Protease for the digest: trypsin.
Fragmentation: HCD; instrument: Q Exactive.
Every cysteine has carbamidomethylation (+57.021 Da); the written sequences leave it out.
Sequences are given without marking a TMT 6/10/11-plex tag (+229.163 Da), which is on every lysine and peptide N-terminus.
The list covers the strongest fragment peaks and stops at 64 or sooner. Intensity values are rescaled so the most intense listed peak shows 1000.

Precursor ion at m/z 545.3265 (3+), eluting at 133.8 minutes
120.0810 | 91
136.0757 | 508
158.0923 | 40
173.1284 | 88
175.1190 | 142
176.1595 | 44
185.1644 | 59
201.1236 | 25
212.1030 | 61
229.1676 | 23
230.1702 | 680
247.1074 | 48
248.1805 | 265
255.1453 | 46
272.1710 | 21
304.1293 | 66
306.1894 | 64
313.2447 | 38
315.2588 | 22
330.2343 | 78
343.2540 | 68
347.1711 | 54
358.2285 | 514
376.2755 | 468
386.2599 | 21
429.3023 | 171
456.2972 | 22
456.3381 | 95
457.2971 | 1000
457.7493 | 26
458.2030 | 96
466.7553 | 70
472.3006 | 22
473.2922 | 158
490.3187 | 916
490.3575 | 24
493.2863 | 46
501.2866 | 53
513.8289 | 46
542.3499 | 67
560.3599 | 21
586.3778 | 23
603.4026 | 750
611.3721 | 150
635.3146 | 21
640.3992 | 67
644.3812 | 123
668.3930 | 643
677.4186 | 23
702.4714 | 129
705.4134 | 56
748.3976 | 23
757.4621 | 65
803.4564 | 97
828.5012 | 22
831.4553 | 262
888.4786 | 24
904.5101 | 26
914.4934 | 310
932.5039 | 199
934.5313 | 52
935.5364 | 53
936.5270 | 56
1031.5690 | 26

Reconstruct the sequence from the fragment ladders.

Precursor m/z 545.3265 at 3+ works out to 1632.958 Da neutral mass.

y ions, from the C-terminus, starting at water plus a proton (19.018):
y1 376.2755: +357.2577 = K(+229.16)
y2 490.3187: +114.0432 = N
y3 603.4026: +113.0839 = L/I
y4 702.4714: +99.0688 = V
What remains between the final y ion and the whole peptide (MH+)? 931.49 = an unread stretch

From a start of one proton (1.007), the b ions read from the N-terminal end:
b1 358.2285: +357.2212 = Q with the terminal +229.16
b2 457.2971: +99.0686 = V
b4 611.3721: +154.0750 = possibly G + P
b5 668.3930: +57.0209 = G
b6 831.4553: +163.0623 = Y
b7 932.5039: +101.0486 = T
b8 1031.5690: +99.0651 = V
From the last b ion to the whole peptide (MH+ - H2O): 584.39 = an unread stretch

Reading, N- to C-terminus: QV(154.0750 Da)GYTVLNK (unresolved stretches are given as masses). I and L are not distinguished.

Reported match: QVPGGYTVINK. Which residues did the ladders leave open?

154.0750: PG, 154.074 by calculation
Calculated mass 1632.960 Da; observed 1632.958 Da.

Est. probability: 0.99
Peak labels:
* 136.0757 = Y immonium
* 173.1284 = int TV-CO
* 201.1236 = int TV
* 212.1030 = int PGG
* 230.1702 = cleaved tag
* 330.2343 = a1+
* 358.2285 = b1+
* 376.2755 = y1+
* 429.3023 = a2+
* 457.2971 = b2+
* 473.2922 = y2-NH3+
* 490.3187 = y2+
* 586.3778 = y3-NH3+
* 603.4026 = y3+
* 611.3721 = b4+
* 640.3992 = a5+
* 668.3930 = b5+
* 702.4714 = y4+
* 803.4564 = a6+
* 831.4553 = b6+
* 904.5101 = a7+
* 914.4934 = b7-H2O+
* 932.5039 = b7+
* 1031.5690 = b8+